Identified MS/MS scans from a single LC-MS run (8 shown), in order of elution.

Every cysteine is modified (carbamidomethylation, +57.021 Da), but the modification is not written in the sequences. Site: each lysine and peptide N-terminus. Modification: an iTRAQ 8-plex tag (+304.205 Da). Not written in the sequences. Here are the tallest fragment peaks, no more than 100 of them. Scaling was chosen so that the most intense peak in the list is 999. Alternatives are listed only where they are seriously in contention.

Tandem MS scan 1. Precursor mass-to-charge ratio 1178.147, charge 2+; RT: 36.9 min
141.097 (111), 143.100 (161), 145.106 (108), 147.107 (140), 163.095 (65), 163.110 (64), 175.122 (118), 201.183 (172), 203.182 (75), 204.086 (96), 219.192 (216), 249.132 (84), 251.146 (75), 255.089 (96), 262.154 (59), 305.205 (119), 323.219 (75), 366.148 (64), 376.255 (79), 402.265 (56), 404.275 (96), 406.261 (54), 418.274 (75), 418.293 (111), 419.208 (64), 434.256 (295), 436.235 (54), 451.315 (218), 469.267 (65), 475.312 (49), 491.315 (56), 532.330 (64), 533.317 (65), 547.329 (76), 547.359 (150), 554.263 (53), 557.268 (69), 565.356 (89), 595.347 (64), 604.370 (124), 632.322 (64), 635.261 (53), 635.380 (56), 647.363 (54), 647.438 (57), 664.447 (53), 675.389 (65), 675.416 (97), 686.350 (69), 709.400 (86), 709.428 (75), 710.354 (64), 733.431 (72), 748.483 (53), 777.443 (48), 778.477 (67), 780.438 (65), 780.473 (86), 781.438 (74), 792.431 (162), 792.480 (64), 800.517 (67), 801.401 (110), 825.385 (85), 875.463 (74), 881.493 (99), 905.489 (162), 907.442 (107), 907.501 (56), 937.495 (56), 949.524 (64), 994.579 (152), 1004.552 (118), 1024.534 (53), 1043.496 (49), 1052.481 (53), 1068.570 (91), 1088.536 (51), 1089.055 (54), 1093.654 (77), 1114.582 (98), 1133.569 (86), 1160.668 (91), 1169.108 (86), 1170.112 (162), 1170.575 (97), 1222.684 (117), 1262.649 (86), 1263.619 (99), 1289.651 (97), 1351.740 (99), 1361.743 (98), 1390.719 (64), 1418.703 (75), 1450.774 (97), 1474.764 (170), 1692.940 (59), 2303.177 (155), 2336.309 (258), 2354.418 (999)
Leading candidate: ELGATEVEEVLTAGGGSK 99%
Theoretical neutral mass: 2354.2790 Da; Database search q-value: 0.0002; Stretches of unproven order: T5-E6, G14-S17
Peak assignments:
b1: 434.256
y1: 451.315
b6: 905.489
y8: 994.579
b3: 604.370
b7: 1004.552
y10: 1222.684
y7: 881.493
y11: 1351.740
b9: 1262.649
y9: 1093.654
b2: 547.329
y5: 709.428
b4: 675.389
y6: 780.438
a1: 406.261

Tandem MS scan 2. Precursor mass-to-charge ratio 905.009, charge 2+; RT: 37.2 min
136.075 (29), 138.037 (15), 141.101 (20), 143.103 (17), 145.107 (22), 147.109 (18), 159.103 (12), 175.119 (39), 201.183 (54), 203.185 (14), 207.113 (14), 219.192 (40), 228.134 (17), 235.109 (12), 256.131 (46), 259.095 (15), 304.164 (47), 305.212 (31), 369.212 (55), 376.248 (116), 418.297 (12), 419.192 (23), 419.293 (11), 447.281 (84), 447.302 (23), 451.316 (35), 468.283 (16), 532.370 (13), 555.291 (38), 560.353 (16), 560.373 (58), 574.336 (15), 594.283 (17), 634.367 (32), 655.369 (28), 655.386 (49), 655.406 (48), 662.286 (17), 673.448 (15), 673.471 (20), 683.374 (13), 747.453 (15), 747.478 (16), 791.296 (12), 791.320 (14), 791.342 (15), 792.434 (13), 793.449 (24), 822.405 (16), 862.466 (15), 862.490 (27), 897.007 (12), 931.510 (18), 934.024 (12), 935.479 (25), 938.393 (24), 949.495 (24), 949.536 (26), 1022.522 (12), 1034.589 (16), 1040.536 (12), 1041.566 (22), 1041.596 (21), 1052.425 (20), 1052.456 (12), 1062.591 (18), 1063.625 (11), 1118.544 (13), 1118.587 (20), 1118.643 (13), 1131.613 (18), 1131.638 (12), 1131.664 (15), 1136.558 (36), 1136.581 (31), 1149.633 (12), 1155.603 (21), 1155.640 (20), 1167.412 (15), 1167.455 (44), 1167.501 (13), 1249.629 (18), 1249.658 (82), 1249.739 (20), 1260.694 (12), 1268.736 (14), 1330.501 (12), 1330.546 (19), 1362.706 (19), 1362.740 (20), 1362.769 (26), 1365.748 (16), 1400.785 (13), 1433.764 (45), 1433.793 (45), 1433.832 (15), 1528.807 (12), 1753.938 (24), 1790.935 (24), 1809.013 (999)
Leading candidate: AAIINTEAFLTNAR 99%
Theoretical neutral mass: 1808.0099 Da; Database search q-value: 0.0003; Stretches of unproven order: T6-E7, A8-F9, L10-A13
Peak assignments:
parent: 1809.013
b1: 376.248
b2: 447.281
y11: 1249.658
b3: 560.373
y13: 1433.764
y1: 175.119
y10: 1136.558
whole tag: 305.212
y12: 1362.740
b4: 673.448
y5: 574.336
a3: 532.370
y7: 792.434
y10-H2O: 1118.544
y9: 1022.522
a2: 419.293

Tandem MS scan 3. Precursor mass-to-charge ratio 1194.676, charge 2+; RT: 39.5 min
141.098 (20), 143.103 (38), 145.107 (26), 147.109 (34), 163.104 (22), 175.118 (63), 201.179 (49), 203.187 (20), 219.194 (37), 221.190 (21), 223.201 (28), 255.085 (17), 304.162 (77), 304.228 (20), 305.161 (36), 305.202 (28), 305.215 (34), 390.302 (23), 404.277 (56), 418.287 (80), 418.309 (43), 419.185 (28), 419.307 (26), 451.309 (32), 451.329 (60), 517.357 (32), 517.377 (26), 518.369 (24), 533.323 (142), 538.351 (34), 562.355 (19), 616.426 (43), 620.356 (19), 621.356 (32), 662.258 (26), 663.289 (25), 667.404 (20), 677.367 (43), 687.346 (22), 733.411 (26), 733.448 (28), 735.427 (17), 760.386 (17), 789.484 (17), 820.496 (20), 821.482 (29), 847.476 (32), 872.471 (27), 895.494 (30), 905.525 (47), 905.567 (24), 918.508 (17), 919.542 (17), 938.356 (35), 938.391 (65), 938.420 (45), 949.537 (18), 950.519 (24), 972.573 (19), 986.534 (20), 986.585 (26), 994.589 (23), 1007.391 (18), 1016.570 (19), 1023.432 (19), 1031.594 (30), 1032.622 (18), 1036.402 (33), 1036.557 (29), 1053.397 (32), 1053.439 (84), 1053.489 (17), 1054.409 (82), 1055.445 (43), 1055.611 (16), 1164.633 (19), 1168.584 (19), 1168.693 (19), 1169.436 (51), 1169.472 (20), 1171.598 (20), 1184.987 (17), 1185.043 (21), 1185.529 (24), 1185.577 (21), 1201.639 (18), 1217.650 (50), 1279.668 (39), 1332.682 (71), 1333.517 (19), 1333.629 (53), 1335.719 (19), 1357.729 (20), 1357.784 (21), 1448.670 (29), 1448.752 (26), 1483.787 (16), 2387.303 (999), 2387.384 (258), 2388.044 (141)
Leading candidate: VSADGIAIFTGFPTQQK 90%
Theoretical neutral mass: 2387.3310 Da; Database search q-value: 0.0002; Stretches of unproven order: S2-D4, G5-I6, F9-F12, P13-Q16
Peak assignments:
b1: 404.277
y5: 905.525
b4: 677.367
b6: 847.476
y1: 451.309
b8: 1031.594
y9: 1357.729
b7: 918.508
b12: 1483.787

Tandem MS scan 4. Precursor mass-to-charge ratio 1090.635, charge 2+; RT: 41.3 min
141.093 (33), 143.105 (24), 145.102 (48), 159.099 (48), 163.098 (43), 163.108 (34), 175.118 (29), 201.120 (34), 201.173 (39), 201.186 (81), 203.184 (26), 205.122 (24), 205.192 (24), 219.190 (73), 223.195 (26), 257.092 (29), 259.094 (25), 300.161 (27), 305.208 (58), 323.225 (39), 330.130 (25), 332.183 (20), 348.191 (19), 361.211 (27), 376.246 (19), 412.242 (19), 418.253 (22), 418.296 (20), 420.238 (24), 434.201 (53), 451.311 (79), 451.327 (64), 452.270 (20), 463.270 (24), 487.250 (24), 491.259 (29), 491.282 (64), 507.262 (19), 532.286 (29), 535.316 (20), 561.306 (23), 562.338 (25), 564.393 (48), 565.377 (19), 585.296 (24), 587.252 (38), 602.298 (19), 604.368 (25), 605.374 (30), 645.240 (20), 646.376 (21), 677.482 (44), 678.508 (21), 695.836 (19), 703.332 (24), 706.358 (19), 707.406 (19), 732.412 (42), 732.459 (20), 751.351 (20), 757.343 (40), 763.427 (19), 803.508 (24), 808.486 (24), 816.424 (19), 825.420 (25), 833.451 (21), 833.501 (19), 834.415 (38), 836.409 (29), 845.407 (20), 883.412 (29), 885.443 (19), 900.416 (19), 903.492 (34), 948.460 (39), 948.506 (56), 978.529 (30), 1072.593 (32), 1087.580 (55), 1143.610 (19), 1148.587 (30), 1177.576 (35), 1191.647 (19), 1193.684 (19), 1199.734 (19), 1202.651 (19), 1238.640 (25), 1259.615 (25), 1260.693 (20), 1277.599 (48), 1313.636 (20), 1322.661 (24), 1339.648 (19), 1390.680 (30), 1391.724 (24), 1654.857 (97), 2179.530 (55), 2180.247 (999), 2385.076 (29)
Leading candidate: GEIQTDAEELLIIK 90%
Theoretical neutral mass: 2179.2561 Da; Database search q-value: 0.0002; Stretches of unproven order: G1-E2, A7-E8
Peak assignments:
parent: 2180.247
y1: 451.311
b2: 491.282
whole tag: 305.208
b6: 948.506
y2: 564.393
b9: 1277.599
y3: 677.482
b4: 732.412
b8: 1148.587
b10: 1390.680
b3: 604.368
b9-H2O: 1259.615
a2: 463.270
b5: 833.451
b5-NH3: 816.424

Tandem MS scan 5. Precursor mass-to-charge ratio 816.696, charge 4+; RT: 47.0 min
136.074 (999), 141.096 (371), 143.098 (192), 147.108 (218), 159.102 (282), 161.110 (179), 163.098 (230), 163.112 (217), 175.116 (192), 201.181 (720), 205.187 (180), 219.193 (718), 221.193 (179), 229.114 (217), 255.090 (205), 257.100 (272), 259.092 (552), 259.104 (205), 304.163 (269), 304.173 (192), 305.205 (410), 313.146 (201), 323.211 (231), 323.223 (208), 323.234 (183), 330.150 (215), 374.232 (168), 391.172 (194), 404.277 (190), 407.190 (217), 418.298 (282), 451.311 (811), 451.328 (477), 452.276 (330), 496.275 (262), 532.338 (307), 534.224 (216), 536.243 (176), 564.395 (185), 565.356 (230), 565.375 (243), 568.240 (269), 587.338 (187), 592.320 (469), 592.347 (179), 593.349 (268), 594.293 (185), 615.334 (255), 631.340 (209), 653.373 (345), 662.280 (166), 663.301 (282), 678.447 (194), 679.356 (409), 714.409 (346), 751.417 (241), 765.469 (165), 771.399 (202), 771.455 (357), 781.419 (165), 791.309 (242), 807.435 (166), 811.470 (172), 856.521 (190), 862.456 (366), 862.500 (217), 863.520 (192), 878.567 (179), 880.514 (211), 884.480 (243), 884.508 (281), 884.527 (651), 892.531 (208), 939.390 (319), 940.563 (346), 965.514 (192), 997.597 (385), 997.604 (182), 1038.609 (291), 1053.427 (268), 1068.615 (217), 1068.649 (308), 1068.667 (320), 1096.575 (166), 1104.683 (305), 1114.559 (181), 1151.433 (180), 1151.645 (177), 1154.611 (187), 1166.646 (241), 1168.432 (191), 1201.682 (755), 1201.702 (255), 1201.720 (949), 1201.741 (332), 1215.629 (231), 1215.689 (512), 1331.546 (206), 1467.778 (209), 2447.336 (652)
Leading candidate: FYVGLLAM[+15.9949]PAGSDTGYVPPETVLNK 99%
Theoretical neutral mass: 3262.7409 Da; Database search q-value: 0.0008; Stretches of unproven order: G4-L5, P9-D13, T14-V17, P18-E20, T21-V22
Peak assignments:
immonium Y: 136.074
y1: 451.311
b5: 884.527
b8: 1215.689
b3: 714.409
b1: 452.276
b7: 1068.649
y8: 1201.702
b2: 615.334
y2: 565.356
y3: 678.447
a5: 856.521
a2: 587.338
b6: 997.604
y8-H2O(2+): 592.347
y5: 878.567
y12(2+): 811.470

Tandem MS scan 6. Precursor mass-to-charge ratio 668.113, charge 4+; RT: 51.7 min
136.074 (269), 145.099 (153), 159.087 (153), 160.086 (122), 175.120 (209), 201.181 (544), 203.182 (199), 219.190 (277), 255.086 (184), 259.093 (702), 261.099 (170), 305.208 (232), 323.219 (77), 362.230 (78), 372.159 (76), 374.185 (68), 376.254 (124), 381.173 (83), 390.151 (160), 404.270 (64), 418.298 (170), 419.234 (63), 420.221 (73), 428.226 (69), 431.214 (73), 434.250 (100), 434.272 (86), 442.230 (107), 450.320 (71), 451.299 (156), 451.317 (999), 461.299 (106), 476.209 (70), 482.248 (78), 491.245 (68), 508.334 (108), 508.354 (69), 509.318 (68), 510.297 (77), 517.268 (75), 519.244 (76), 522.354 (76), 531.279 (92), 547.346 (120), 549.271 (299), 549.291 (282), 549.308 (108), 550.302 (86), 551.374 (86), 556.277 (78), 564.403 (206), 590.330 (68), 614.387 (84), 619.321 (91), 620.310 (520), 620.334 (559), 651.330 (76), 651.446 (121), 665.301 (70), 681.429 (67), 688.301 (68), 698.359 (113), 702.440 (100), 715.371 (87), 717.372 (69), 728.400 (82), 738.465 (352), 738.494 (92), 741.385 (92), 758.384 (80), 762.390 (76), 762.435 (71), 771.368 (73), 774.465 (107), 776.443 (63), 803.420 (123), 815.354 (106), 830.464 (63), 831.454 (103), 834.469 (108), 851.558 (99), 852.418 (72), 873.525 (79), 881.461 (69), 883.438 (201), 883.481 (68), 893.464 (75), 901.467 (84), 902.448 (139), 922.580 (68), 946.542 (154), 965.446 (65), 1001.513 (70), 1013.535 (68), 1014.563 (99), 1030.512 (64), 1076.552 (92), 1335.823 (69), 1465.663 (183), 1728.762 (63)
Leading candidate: EDAPPSLNSTNVFAALSSLK 90%
Theoretical neutral mass: 2668.4533 Da; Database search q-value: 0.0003; Stretches of unproven order: P5-S6, L7-A14
Peak assignments:
y1: 451.317
b3: 620.310
y4: 738.465
b2: 549.291
y2: 564.403
b6-H2O: 883.438
y3: 651.446
b1: 434.250
y5: 851.558
b2-H2O: 531.279
b6: 901.467
y12-H2O(2+): 762.435
b4: 717.372
y6: 922.580

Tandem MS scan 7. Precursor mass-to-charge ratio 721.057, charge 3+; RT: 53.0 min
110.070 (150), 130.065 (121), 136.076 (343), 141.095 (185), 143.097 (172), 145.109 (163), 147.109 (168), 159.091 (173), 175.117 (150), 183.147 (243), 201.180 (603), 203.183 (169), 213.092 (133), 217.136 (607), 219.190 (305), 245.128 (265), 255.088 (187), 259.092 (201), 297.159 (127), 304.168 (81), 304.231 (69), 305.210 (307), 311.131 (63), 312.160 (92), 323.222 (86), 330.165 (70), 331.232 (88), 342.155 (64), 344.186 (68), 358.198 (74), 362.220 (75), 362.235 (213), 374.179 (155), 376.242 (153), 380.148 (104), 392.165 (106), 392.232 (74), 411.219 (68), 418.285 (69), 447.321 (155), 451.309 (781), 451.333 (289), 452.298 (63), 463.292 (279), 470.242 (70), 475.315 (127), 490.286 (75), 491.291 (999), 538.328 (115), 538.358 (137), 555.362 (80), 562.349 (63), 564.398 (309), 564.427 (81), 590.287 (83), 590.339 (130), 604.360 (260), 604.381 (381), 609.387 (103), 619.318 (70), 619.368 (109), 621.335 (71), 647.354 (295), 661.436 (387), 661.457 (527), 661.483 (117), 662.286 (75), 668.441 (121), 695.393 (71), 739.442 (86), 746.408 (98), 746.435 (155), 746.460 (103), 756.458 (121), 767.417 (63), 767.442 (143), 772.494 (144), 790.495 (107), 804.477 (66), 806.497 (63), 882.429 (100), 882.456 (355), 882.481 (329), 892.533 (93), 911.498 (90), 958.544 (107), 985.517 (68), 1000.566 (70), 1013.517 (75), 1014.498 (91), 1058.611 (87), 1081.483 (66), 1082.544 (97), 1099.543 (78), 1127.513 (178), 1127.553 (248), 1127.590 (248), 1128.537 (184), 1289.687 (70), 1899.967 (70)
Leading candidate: WIYDMNPFEPLK 99%
Theoretical neutral mass: 2160.1539 Da; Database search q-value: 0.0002; Stretches of unproven order: P7-F8, L11-K12
Peak assignments:
b1: 491.291
y3: 661.457
b2: 604.381
b4: 882.456
immonium Y: 136.076
y2: 564.398
a1: 463.292
b6: 1127.553
immonium W: 159.091
y4-H2O: 772.494
b3: 767.442
y4: 790.495
y3(2+): 331.232
a3: 739.442
b5: 1013.517
a5: 985.517

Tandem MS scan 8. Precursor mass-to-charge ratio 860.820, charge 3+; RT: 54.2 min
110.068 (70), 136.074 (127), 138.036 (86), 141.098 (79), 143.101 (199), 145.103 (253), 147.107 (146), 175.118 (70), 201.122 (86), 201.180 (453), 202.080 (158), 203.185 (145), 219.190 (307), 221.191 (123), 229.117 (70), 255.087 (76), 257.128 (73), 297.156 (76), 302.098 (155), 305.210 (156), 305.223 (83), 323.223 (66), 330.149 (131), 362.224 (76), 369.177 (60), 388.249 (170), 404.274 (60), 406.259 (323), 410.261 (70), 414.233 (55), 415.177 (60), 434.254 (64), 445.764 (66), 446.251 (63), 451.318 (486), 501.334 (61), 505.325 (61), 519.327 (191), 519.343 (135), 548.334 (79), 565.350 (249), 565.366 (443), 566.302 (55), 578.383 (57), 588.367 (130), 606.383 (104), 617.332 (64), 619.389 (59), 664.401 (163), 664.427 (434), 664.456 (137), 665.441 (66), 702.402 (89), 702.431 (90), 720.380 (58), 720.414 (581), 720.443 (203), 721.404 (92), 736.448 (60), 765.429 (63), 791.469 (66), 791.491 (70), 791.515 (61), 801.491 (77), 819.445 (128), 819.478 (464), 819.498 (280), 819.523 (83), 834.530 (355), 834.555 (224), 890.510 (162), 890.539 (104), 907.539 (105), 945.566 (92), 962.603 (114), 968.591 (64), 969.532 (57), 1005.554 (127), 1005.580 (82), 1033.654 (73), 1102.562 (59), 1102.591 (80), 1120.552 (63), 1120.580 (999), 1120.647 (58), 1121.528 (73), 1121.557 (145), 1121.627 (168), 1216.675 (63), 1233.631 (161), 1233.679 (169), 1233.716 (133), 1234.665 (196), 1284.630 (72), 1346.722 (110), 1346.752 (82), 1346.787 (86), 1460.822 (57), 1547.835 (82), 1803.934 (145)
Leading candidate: TLSNVADDLLNSAQGIVNK 99%
Theoretical neutral mass: 2579.4380 Da; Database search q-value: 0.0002; Stretches of unproven order: none
Peak assignments:
b8: 1120.580
b4: 720.414
y1: 451.318
b5: 819.478
y2: 565.366
y3: 664.427
y5: 834.530
b1: 406.259
b9: 1233.679
int. SN: 202.080
whole tag: 305.210
int. ADD: 302.098
b15: 1803.934
b2: 519.343
b3-H2O: 588.367
b7: 1005.554
y6: 962.603
b3: 606.383
b6: 890.539
y6-NH3: 945.566
b4-H2O: 702.402
int. LS: 201.122
b10: 1346.752
b12: 1547.835
y2-NH3: 548.334
b5-H2O: 801.491
a5: 791.491
int. DL: 229.117
y9-H2O: 1216.675
b2-H2O: 501.334
b8-H2O: 1102.562
y8: 1120.647
a3: 578.383
int. LSNV: 414.233

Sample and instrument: The sample was sourced from Arachis hypogaea. Conditions of this sample: run type: fraction series; material: shell; extract: high-pH reversed-phase peptide fraction; itraq channels: mixed treatment conditions. Digestion enzyme: trypsin. Mass spectrometer: TripleTOF 5600.